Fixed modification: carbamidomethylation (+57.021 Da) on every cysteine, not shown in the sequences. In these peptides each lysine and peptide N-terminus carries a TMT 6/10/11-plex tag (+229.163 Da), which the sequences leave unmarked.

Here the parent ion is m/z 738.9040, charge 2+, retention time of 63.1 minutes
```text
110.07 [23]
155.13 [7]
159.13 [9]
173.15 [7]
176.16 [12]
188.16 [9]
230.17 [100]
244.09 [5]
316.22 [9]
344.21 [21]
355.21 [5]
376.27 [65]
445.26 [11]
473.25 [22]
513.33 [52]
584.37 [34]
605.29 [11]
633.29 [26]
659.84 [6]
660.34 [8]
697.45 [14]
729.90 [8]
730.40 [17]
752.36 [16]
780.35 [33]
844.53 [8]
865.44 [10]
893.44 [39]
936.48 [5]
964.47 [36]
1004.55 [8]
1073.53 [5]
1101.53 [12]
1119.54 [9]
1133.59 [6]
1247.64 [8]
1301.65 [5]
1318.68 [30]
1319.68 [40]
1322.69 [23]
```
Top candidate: NECFLAHK - 99%
Calculated monoisotopic mass: 1475.7961 Da | Intensity explained: 76% | Cleavages seen: 7 of 7 | From protein: Albumin (ALB, P49822) | Species: Canis lupus | Order not fixed by the main ion series: none
Fragment assignments:
```text
110.07 [23] "imm H"
155.13 [7] "unassigned"
159.13 [9] "unassigned"
173.15 [7] "unassigned"
176.16 [12] "unassigned"
188.16 [9] "unassigned"
230.17 [100] "cleaved tag"
244.09 [5] "unassigned"
316.22 [9] "a1"
344.21 [21] "b1"
355.21 [5] "unassigned"
376.27 [65] "y1"
445.26 [11] "a2"
473.25 [22] "b2"
513.33 [52] "y2"
584.37 [34] "y3"
605.29 [11] "a3"
633.29 [26] "b3"
659.84 [6] "unassigned"
660.34 [8] "unassigned"
697.45 [14] "y4"
729.90 [8] "p-H2O²⁺"
730.40 [17] "p-NH3²⁺"
752.36 [16] "a4"
780.35 [33] "b4"
844.53 [8] "y5"
865.44 [10] "a5"
893.44 [39] "b5"
936.48 [5] "a6"
964.47 [36] "b6"
1004.55 [8] "y6"
1073.53 [5] "a7"
1101.53 [12] "b7"
1119.54 [9] "unassigned"
1133.59 [6] "y7"
1247.64 [8] "unassigned"
1301.65 [5] "unassigned"
1318.68 [30] "unassigned"
1319.68 [40] "unassigned"
1322.69 [23] "unassigned"
```

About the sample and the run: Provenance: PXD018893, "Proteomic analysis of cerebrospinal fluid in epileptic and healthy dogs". organism=Canis lupus familiaris. Cleaved with trypsin. Measurements were performed with Q Exactive Plus as the instrument.